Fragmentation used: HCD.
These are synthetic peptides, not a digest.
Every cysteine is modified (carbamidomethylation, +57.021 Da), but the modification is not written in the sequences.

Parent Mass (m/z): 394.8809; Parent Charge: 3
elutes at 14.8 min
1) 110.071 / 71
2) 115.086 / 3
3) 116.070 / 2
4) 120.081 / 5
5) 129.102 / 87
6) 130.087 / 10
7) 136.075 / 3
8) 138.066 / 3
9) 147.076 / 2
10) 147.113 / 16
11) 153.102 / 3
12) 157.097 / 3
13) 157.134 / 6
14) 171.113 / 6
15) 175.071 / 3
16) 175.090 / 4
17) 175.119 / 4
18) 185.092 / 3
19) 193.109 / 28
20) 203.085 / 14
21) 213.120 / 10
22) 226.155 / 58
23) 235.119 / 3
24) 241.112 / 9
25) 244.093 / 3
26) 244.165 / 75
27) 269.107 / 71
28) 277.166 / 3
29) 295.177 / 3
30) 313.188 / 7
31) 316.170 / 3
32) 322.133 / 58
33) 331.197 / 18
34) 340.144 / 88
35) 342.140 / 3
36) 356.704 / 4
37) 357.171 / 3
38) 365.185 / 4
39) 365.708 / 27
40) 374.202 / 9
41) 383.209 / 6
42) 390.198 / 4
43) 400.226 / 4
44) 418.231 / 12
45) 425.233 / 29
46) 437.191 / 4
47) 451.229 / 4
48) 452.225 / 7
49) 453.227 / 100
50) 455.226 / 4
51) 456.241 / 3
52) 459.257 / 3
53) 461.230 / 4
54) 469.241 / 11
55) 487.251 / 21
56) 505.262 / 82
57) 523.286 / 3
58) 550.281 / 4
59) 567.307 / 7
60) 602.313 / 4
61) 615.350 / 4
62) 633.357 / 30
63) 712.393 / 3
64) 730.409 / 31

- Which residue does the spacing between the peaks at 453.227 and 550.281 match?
  The gap is 97.054, which matches proline (P), residue mass 97.053.

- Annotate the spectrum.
  147.11 is y1 | 244.17 is y2 | 331.20 is y3 | 418.23 is y4 | 505.26 is y5 | 633.36 is y6 | 730.41 is y7 | 365.71 is y7^2+ | 523.29 is y10^2+ | 269.11 is b2 | 340.14 is b3 | 453.23 is b4 | 550.28 is b5 | 383.21 is b7^2+ | 129.10 is y1-H2O | 130.09 is y1-NH3 | 226.16 is y2-H2O | 313.19 is y3-H2O | 157.10 is y3-H2O^2+ | 487.25 is y5-H2O | 615.35 is y6-H2O | 712.39 is y7-H2O | 356.70 is y7-H2O^2+ | 322.13 is b3-H2O | 374.20 is b7-H2O^2+ | 461.23 is b9-H2O^2+ | 241.11 is a2 | 425.23 is a4 | 147.08 is int(SS-CO) | 175.07 is int(SS) | 175.09 is int(MA-CO) | 185.09 is int(SP) | 203.09 is int(MA) | 316.17 is int(MAI) | 390.20 is int(KSSS) | 110.07 is H immonium

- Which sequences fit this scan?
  {"HMAIPKSSSPK": 0.99}

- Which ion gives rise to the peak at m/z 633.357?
  You are looking at y6 at m/z 633.357, which corresponds to the last 6 residues (KSSSPK), charge 1+.

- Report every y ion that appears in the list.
  y1, y2, y3, y4, y5, y6, y7 and y10.

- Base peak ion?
  That peak, m/z 453.227, is b4: the first 4 residues (HMAI), charge 1+.